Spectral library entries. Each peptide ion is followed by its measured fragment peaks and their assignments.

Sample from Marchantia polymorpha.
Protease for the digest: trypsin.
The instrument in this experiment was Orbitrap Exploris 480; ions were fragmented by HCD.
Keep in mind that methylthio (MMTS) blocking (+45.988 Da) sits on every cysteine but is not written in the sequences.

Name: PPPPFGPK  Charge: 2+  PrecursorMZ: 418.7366
BEGIN PEAKS
120.081 <0.058> immonium F
126.055 <0.282>
129.102 <0.200> y1-H2O+
130.086 <0.149> y1-NH3+
136.076 <0.044>
147.112 <0.148> y1+
159.113 <0.052>
167.118 <0.108> a2+
173.128 <0.035>
175.118 <0.029>
195.113 <0.135> b2+
226.155 <0.037> y2-H2O+
240.134 <0.030>
244.165 <0.067> y2+
258.145 <0.080>
276.155 <0.042>
283.176 <0.081> y3-H2O+
301.186 <0.080> y3+
321.683 <0.254> y6++
370.210 <0.501> y7++
383.203 <0.031>
398.203 <0.116>
433.721 <0.030>
448.254 <0.050> y4+
460.275 <0.029>
496.254 <0.089> PPPFG internal
514.264 <0.099>
545.307 <0.341> y5+
579.311 <0.058>
593.300 <0.047>
611.317 <0.035>
624.350 <0.084>
642.360 <1.000> y6+
698.345 <0.068>
721.404 <0.037>
739.412 <0.521> y7+
769.381 <0.062>
795.398 <0.167>
854.473 <0.029>
866.433 <0.118>
END PEAKS
Estimated confidence: near certain

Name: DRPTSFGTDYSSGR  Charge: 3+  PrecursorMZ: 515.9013
BEGIN PEAKS
120.080 <1.000> immonium F
136.075 <0.691> immonium Y
141.066 <0.111> GT-H2O internal
158.092 <0.178> y1-NH3+
159.076 <0.064> GT internal
175.119 <0.155> y1+
184.108 <0.071>
186.087 <0.073>
215.114 <0.065> y2-NH3+
217.082 <0.100> TD internal
232.140 <0.120> y2+
251.102 <0.144> YS internal
251.121 <0.087>
255.108 <0.206> b2-NH3+
256.092 <0.132>
272.135 <0.147> b2+
302.145 <0.064> y3-NH3+
319.172 <0.263> y3+
406.203 <0.928> y4+
412.680 <0.118> y8-H2O++
470.235 <0.082> b4+
529.271 <0.114> a5+
539.256 <0.216> b5-H2O+
557.266 <0.510> b5+
569.266 <0.748> y5+
646.315 <0.171>
676.340 <0.256> a6+
684.293 <0.430> y6+
693.367 <0.115>
704.334 <0.264> b6+
733.361 <0.074> a7+
750.370 <0.073>
751.371 <0.090>
761.356 <0.326> b7+
785.340 <0.107> y7+
824.351 <0.166> y8-H2O+
842.362 <0.151> y8+
846.429 <0.138>
959.418 <0.107> b9-H2O+
977.431 <0.240> b9+
END PEAKS
Estimated confidence: near certain

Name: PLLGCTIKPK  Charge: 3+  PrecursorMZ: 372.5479
BEGIN PEAKS
120.080 <0.091>
122.009 <0.246>
129.102 <1.000> y1-H2O+
130.086 <0.095> y1-NH3+
136.075 <0.069>
143.118 <0.085> LG-CO internal
147.113 <0.225> y1+
171.113 <0.166> LG internal
175.119 <0.077>
183.149 <0.876> a2+
187.144 <0.088>
199.180 <0.417> LL-CO internal
209.128 <0.046>
211.144 <0.353> b2+
226.155 <0.301> y2-H2O+
227.139 <0.064> y2-NH3+
227.175 <0.114> LL internal
242.186 <0.092> IK internal
244.165 <0.834> y2+
268.166 <0.091>
272.136 <0.046>
284.694 <0.048> y5-H2O++
290.063 <0.088> GCT-H2O internal
293.700 <0.055> y5++
308.073 <0.220> GCT internal
320.110 <0.052> LGC internal
324.228 <0.123> b3+
339.888 <0.049>
354.248 <0.100> y3-H2O+
381.250 <0.144> b4+
393.162 <0.071>
396.710 <0.050> y7++
403.146 <0.132>
421.156 <0.141> LGCT internal
453.252 <0.063> y8++
485.344 <0.118> y4+
586.390 <0.129> y5+
735.388 <0.093> y6+
792.409 <0.448> y7+
905.497 <0.082> y8+
END PEAKS
Estimated confidence: near certain